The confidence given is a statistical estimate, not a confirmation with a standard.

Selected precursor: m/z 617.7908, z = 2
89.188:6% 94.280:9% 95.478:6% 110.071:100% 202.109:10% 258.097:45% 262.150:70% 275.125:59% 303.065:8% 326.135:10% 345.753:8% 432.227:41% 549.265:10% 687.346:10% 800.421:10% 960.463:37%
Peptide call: HHC[Carbamidomethyl]INPVDSR
ID confidence: 0.99
Modified residues: carbamidomethylation on C3; Molecular formula: C50H79N19O16S; Monoisotopic mass: 1233.5673 Da; Precursor mass error: -0.2 ppm; Share of listed intensity explained: 68%; Backbone bonds with an ion: 5 of 9; Measured neutral mass: 1233.567 Da
Marked peaks: y2 at 262.150; y6 at 687.346; y7 at 800.421; y8 at 960.463; y9²⁺ at 549.265; b2 at 275.125; immonium H at 110.071

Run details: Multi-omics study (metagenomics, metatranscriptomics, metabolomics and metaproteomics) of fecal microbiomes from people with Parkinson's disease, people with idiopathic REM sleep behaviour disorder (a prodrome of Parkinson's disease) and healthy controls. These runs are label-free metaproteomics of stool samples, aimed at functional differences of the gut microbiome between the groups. Sample details: organism: human gut metagenome; material: feces. Digest: trypsin. Which instrument? Q Exactive HF.